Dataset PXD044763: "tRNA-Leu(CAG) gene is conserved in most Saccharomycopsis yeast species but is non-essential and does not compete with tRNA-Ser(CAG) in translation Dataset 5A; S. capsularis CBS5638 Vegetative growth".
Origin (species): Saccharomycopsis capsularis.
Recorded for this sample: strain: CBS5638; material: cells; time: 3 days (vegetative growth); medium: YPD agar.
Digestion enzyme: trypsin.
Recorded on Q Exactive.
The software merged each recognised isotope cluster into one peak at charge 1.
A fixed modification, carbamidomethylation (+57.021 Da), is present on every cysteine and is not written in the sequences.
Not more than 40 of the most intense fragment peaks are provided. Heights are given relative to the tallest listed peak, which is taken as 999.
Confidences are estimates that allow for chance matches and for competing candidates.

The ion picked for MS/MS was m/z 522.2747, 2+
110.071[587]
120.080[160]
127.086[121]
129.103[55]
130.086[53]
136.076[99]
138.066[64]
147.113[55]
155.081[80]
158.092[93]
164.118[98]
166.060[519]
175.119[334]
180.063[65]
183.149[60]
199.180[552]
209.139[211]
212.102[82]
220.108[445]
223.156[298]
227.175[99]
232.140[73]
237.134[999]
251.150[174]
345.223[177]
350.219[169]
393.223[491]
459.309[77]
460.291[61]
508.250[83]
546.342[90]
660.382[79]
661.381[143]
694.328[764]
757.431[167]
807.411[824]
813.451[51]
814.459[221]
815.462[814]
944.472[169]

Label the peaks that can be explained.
{"immonium H": 110.071, "immonium F": 120.080, "y1-NH3": 158.092, "y1": 175.119, "a2": 209.139, "HI-CO internal": 223.156, "b2": 237.134, "HI internal": 251.150, "b3": 350.219, "y3": 393.223, "y4": 508.250, "y5": 694.328, "y6": 807.411, "y7": 944.472}

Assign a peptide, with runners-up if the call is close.
#1 VHIWDFAR: near certain, 99%

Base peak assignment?
The ion b2 gives the peak at m/z 237.134; it corresponds to the first 2 residues (VH), charge 1+.